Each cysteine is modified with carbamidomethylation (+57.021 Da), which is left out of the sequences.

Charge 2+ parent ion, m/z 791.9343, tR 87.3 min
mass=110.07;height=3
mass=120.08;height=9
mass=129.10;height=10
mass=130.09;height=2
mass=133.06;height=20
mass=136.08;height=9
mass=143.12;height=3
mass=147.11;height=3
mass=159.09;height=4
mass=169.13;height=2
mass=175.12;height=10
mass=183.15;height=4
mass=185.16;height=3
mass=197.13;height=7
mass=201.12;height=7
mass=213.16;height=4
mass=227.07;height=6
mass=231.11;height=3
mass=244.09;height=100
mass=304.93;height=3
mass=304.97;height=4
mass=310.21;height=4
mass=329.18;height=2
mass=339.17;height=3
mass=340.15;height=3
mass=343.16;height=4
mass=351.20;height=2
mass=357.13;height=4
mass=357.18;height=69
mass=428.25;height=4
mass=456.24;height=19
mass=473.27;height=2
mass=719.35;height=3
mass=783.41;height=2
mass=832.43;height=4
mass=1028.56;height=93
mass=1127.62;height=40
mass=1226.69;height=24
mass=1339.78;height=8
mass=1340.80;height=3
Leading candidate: DQLVVPVIYFYAR
Posterior probability: 0.99
Precursor error: -0.9 ppm; Species: Dreissena polymorpha; Precursor neutral mass: 1581.854 Da; Order taken from the database: D1-Q2, P6-V7, Y9-A12
Annotated peaks:
| m/z | ion |
|---|---|
| 120.08 | imm. F |
| 136.08 | imm. Y |
| 169.13 | int. VP-CO |
| 175.12 | y1 |
| 185.16 | int. LV-CO |
| 197.13 | int. VP |
| 213.16 | int. LV |
| 227.07 | b2-NH3 |
| 244.09 | b2 |
| 310.21 | int. PVI |
| 329.18 | a3 |
| 339.17 | b3-H2O |
| 340.15 | b3-NH3 |
| 357.18 | b3 |
| 428.25 | a4 |
| 456.24 | b4 |
| 473.27 | int. PVIY |
| 719.35 | y5 |
| 783.41 | int. PVIYFY |
| 832.43 | y6 |
| 1028.56 | y8 |
| 1127.62 | y9 |
| 1226.69 | y10 |
| 1339.78 | y11 |

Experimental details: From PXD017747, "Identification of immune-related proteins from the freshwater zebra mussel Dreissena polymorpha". organism=Dreissena polymorpha. Cleavage enzyme: trypsin. Instrument: Q Exactive HF.